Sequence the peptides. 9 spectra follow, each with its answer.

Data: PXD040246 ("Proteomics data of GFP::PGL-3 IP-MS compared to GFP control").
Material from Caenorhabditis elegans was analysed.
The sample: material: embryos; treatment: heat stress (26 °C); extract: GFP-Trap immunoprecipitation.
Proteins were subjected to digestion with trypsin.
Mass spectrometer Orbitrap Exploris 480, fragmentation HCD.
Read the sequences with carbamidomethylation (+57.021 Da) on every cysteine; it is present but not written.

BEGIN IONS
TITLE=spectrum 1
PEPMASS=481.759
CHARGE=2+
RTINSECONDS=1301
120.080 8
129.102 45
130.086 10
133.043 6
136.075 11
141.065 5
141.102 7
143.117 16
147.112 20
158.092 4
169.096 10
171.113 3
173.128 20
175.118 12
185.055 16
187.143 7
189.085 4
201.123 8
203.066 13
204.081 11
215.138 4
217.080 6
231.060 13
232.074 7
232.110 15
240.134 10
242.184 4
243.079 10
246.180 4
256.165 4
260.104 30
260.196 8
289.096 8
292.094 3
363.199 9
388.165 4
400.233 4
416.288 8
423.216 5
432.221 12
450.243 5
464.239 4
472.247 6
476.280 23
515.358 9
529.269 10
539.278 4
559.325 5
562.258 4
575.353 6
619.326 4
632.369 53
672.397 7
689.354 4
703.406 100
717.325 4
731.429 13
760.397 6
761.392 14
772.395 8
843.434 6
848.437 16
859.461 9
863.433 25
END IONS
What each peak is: [(133.043, "imm C(cam)"), (158.092, "y1-NH3"), (175.118, "y1"), (232.110, "a2"), (260.104, "b2"), (289.096, "internal CAG"), (363.199, "y3"), (388.165, "b4"), (423.216, "y8-H2O²⁺"), (432.221, "y8²⁺"), (476.280, "y4"), (575.353, "y5"), (632.369, "y6"), (703.406, "y7"), (863.433, "y8")]
Candidates: {"VCAGVLSTR": "99%"}
Chemical formula: C39H71N13O13S | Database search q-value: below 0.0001 | Source protein: Differentially expressed in FDCP 8 homolog (F20H11.1, O01738)

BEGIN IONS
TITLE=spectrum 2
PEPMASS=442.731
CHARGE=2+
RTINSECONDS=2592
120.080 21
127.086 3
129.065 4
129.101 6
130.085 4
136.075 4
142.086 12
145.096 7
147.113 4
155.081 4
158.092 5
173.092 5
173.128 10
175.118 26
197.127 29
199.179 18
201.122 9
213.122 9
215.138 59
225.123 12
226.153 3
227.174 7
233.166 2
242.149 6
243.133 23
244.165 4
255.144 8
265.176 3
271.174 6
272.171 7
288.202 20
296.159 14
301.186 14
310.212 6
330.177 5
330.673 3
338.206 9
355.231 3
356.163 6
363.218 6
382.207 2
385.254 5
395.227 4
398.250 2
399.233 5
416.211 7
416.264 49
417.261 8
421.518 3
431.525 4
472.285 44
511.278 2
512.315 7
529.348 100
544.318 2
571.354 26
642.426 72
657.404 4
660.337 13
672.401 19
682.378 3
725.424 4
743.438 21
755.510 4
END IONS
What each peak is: [(129.101, "y1-H2O"), (130.085, "y1-NH3"), (147.113, "y1"), (197.127, "a2"), (225.123, "b2"), (226.153, "y2-H2O"), (244.165, "y2"), (301.186, "y3"), (330.673, "y6²⁺"), (356.163, "b3"), (416.211, "y4"), (660.337, "y6")]
Candidates: {"(pyro)-QLMLDGPK": "90%"}
Chemical formula: C39H65N9O12S | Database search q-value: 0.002 | Source protein: Guanyl-specific ribonuclease pgl-1 (pgl-1, Q9TZQ3)

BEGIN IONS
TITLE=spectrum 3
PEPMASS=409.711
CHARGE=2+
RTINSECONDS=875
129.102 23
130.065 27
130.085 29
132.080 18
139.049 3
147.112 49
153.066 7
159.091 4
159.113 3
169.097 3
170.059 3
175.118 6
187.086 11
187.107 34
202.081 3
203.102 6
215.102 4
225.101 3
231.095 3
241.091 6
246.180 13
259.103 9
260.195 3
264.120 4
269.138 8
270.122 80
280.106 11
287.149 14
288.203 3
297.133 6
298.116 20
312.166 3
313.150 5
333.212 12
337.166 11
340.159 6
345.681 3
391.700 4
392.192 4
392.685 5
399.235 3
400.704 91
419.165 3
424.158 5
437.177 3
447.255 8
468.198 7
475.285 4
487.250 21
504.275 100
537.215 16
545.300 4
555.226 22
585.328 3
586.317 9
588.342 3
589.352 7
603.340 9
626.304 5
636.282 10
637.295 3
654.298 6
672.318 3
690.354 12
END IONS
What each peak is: [(129.102, "y1-H2O"), (130.085, "y1-NH3"), (147.112, "y1"), (159.091, "imm W"), (159.113, "internal SV-CO"), (169.097, "internal SV-H2O"), (187.107, "internal SV"), (202.081, "internal NS"), (241.091, "internal GNS-H2O"), (246.180, "y2"), (259.103, "internal GNS"), (287.149, "a2"), (297.133, "b2-H2O"), (298.116, "b2-NH3"), (333.212, "y3"), (337.166, "y6-NH3²⁺"), (345.681, "y6²⁺"), (400.704, "precursor-H2O²⁺"), (447.255, "y4"), (468.198, "b4-H2O"), (487.250, "y5-NH3"), (504.275, "y5"), (555.226, "b5-H2O"), (654.298, "b6-H2O"), (690.354, "y6")]
Candidates: {"QWGNSVK": "99%"}
Chemical formula: C36H55N11O11 | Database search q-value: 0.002 | Source protein: UDP-Glucose Glycoprotein glucosylTransferase (uggt-1, Q9GPA0)

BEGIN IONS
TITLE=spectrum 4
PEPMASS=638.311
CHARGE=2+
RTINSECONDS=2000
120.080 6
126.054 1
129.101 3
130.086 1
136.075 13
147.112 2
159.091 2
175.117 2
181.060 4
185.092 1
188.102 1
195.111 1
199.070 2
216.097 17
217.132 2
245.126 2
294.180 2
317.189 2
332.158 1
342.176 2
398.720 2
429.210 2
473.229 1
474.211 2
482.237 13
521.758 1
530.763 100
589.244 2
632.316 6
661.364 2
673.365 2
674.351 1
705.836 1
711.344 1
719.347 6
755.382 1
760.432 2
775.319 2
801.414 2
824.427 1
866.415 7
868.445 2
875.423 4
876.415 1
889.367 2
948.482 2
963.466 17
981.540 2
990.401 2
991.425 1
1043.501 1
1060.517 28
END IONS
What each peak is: [(120.080, "imm F"), (175.117, "y1"), (185.092, "internal SP"), (188.102, "a2"), (195.111, "internal PP"), (199.070, "b2-NH3"), (216.097, "b2"), (245.126, "y2-NH3"), (332.158, "internal PFS"), (342.176, "internal PPF"), (429.210, "internal PPFS"), (473.229, "y8-H2O²⁺"), (482.237, "y8²⁺"), (521.758, "y9-H2O²⁺"), (530.763, "y9²⁺"), (589.244, "internal PFSPC"), (632.316, "y5"), (719.347, "y6"), (866.415, "y7"), (963.466, "y8"), (1043.501, "y9-NH3"), (1060.517, "y9")]
Candidates: {"SQPPFSPCLSR": "99%"}
Chemical formula: C55H86N16O17S | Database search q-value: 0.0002 | Source protein: Domain of unknown function DB domain-containing protein (CELE_Y65B4BM.3, H1ZUX7)

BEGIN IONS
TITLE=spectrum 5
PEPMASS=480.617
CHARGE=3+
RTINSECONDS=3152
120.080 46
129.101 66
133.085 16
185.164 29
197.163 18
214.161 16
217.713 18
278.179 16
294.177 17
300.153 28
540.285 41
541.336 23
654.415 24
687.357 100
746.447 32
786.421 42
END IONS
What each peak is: [(120.080, "imm F"), (300.153, "internal IDA"), (540.285, "y4"), (541.336, "b5"), (654.415, "b6"), (687.357, "y5"), (786.421, "y6")]
Candidates: {"KIDALLVFLRDH": "90%"}
Chemical formula: C67H110N18O17 | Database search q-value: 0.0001 | Source protein: Mediator of RNA polymerase II transcription subunit 17 (mdt-17, Q9NAL4)

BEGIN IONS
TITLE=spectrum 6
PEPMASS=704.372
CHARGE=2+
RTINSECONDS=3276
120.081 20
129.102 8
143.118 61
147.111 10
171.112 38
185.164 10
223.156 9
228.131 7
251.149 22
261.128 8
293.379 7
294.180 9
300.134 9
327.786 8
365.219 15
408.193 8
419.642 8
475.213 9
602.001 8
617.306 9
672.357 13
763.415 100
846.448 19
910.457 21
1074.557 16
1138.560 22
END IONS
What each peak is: [(120.081, "imm F"), (129.102, "y1-H2O"), (143.118, "a2"), (147.111, "y1"), (171.112, "b2"), (261.128, "internal LM(ox)"), (294.180, "y2"), (300.134, "internal PAM"), (365.219, "y3"), (617.306, "internal PAMVAF"), (763.415, "y7"), (846.448, "y8-CH4SO"), (910.457, "y8"), (1074.557, "y10-CH4SO"), (1138.560, "y10")]
Candidates: {"GIVDLM(ox)PAMVAFK": "99%"}
Chemical formula: C64H106N14O17S2 | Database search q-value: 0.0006 | Source protein: Helicase ATP-binding domain-containing protein (drh-3, Q93413)

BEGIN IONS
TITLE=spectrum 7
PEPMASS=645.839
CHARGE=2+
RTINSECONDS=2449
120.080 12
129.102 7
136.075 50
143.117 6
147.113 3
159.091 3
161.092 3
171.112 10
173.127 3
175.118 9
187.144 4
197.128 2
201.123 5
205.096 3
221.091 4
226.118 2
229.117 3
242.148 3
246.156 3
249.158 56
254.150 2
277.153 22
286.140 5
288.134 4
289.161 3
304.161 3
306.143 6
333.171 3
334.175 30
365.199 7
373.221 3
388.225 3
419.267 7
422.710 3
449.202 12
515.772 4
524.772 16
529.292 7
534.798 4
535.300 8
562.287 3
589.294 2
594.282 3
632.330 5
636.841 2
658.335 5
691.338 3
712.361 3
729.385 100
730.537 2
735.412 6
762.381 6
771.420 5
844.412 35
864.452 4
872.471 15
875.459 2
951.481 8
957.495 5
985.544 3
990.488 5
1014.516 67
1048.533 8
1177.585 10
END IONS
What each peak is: [(136.075, "imm Y"), (143.117, "internal GL-CO"), (171.112, "internal GL"), (175.118, "y1"), (201.123, "internal LD-CO"), (221.091, "internal YG"), (229.117, "internal LD"), (249.158, "a2"), (277.153, "b2"), (286.140, "internal GLD"), (304.161, "y2"), (334.175, "b3"), (365.199, "y6²⁺"), (422.710, "y7²⁺"), (449.202, "internal YGLD"), (562.287, "b5"), (589.294, "y10²⁺"), (632.330, "y5"), (712.361, "y6-NH3"), (729.385, "y6"), (844.412, "y7"), (957.495, "y8"), (1014.516, "y9"), (1177.585, "y10")]
Candidates: {"LYGLDPTNIER": "99%"}
Chemical formula: C57H91N15O19 | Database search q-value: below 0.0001 | Source protein: FLYWCH transcription factor 1 (flh-1, Q9XWR1)

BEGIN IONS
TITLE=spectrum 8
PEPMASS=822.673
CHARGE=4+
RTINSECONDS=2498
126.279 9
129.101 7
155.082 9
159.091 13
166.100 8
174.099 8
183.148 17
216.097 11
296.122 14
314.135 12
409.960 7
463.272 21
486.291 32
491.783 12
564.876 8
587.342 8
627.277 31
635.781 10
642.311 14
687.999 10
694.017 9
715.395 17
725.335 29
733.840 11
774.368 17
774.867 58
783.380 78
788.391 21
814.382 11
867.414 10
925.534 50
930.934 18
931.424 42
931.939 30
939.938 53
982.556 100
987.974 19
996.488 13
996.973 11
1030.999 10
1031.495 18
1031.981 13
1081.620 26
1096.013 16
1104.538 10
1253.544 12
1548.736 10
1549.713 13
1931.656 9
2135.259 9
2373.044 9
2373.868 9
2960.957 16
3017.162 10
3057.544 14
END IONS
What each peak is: [(129.101, "y1-H2O"), (155.082, "internal GP"), (216.097, "internal SQ"), (296.122, "internal PSE-H2O"), (314.135, "internal PSE"), (463.272, "y8²⁺"), (486.291, "y4"), (491.783, "y9²⁺"), (587.342, "y5"), (627.277, "b11-NH3²⁺"), (635.781, "b11²⁺"), (642.311, "internal PSELSQ"), (715.395, "y6"), (725.335, "b13-NH3²⁺"), (733.840, "b13²⁺"), (774.368, "b14-H2O²⁺"), (774.867, "b14-NH3²⁺"), (783.380, "b14²⁺"), (788.391, "b22³⁺"), (925.534, "y8"), (930.934, "b17-H2O²⁺"), (931.424, "b17-NH3²⁺"), (939.938, "b17²⁺"), (982.556, "y9"), (987.974, "b18-NH3²⁺"), (996.488, "b18²⁺"), (1030.999, "b19-H2O²⁺"), (1031.495, "b19-NH3²⁺"), (1081.620, "y10"), (1253.544, "b11-NH3"), (1548.736, "b14-NH3")]
Candidates: {"QGPSHNQQQHQPVVPSELSQVGPIQTPLEK": "90%"}
Chemical formula: C142H227N43O47 | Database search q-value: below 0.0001 | Source protein: Translational repressor ifet-1 (ifet-1, Q20898)

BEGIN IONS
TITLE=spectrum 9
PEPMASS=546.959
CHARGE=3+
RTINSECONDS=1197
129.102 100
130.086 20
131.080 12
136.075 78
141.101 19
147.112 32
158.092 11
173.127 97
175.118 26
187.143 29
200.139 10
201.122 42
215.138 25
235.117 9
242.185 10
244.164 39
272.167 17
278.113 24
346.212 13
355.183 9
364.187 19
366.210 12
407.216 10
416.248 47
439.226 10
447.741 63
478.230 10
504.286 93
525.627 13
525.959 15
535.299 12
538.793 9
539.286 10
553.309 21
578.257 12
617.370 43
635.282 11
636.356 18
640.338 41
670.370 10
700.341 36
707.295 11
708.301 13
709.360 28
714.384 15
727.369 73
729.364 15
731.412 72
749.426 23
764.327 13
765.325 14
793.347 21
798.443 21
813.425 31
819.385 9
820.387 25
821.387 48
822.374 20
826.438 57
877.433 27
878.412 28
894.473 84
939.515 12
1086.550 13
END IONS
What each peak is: [(129.102, "y1-H2O"), (130.086, "y1-NH3"), (147.112, "y1"), (175.118, "b3-H2O²⁺"), (200.139, "y2-H2O"), (201.122, "y2-NH3"), (355.183, "b7-H2O²⁺"), (364.187, "b7²⁺"), (407.216, "y7²⁺"), (416.248, "y4"), (447.741, "y8-H2O²⁺"), (525.627, "precursor-CH4SO³⁺"), (525.959, "precursor-CH4SO³⁺+i"), (535.299, "y5-H2O"), (553.309, "y5"), (640.338, "b6"), (700.341, "y6"), (709.360, "b7-H2O"), (727.369, "b7"), (749.426, "y7-CH4SO"), (798.443, "a8"), (813.425, "y7"), (826.438, "b8"), (939.515, "b9"), (1086.550, "b10")]
Candidates: {"RPISADSVIM(ox)HPTAK": "99%"}
Chemical formula: C70H119N21O22S | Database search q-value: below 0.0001 | Source protein: Probable clathrin heavy chain 1 (chc-1, P34574)